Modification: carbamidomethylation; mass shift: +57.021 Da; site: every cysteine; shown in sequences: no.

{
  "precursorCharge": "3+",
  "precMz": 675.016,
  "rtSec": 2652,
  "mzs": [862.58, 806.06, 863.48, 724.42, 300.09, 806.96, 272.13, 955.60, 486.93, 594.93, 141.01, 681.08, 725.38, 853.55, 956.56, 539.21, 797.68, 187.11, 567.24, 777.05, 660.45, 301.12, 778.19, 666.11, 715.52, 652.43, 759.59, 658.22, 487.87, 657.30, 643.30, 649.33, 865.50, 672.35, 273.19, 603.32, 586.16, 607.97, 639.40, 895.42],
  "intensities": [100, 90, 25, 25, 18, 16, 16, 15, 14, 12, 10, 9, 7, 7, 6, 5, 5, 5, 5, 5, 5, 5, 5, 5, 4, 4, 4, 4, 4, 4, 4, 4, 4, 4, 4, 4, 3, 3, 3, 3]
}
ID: IWIYSGDTDGRVPVTSTR (confidence 0.99)
Chemical formula: C89H139N25O29 | Monoisotopic mass: 2022.0171 Da | Intensity explained: 66% | Backbone bonds with an ion: 10 of 17 | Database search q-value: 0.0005 | Neutral mass: 2022.026 Da | Stretches of unproven order: T8-D9, G10-R11, P13-R18
Fragment matches:
272.13  a2
300.09  b2
486.93  y9^2+
594.93  y11^2+
652.43  y12^2+
660.45  y6
681.08  y13^2+
724.42  y14^2+
759.59  y7
806.06  y15^2+
862.58  y16^2+
955.60  y17^2+

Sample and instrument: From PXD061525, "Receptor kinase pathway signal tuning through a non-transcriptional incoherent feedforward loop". The sample was prepared from Arabidopsis thaliana. Conditions of this sample: treatment: CLE45 peptide; material: roots; dose: 20 nM; time: 3 h treatment; extract: anti-GFP immunoprecipitate, gel lane 15-250 kDa. Proteolysis: trypsin. Tandem mass spectra were obtained on Orbitrap Fusion. Expect fragment mass errors of up to 0.5 m/z.